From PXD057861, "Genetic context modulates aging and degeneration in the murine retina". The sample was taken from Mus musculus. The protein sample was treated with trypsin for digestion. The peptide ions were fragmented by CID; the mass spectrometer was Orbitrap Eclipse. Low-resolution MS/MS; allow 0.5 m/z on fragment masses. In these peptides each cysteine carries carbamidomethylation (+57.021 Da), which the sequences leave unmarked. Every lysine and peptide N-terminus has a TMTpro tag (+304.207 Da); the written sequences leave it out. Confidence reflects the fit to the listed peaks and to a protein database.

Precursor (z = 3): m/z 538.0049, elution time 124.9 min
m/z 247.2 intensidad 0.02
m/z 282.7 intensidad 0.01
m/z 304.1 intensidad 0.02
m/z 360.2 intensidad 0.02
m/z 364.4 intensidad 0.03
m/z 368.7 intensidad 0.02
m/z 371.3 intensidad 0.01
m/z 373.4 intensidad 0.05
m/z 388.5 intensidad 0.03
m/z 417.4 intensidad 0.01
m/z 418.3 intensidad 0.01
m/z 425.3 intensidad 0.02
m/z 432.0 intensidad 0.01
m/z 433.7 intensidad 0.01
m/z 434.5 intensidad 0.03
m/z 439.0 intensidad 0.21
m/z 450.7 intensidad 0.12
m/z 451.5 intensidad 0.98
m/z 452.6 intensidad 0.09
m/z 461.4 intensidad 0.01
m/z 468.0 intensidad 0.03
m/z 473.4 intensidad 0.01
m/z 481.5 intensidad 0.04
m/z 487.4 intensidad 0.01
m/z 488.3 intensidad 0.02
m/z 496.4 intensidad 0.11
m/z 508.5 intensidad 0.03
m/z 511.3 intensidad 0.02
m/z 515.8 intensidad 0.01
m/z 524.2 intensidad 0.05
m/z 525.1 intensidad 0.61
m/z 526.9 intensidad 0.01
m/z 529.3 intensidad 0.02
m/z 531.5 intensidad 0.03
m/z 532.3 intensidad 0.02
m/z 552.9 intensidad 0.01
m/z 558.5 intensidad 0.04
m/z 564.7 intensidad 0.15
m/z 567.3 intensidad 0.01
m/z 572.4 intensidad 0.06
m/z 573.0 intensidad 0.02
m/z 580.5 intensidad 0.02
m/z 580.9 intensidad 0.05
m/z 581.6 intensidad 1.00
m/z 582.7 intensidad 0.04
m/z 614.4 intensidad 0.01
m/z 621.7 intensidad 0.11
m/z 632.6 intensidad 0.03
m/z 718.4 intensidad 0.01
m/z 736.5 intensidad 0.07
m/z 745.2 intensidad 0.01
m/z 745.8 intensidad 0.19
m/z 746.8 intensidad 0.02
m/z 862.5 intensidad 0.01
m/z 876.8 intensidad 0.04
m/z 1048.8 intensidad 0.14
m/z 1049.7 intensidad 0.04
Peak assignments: {"y1": 451.5, "y2": 564.7, "y3": 621.7, "y4": 736.5, "b2": 531.5, "b3": 632.6, "b4": 745.8, "b4 2+": 373.4, "b5": 876.8, "b5 2+": 439.0, "b6 2+": 496.4, "b7": 1048.8, "b7 2+": 525.1, "b8 2+": 581.6, "y1 13C": 452.6, "b4 13C": 746.8, "b7 13C": 1049.7}
Likeliest peptide: LLTLMDGLK
How sure: secure
Formula: C61[13C]14H132N12[15N]4O19S | Precursor error: +0.1 ppm | Backbone bonds with an ion: 7 of 8 | From protein: Transitional endoplasmic reticulum ATPase (Vcp, Q01853) | Species: Mus musculus | Cleavage: one end was not made by the enzyme | Stretches of unproven order: L1-L2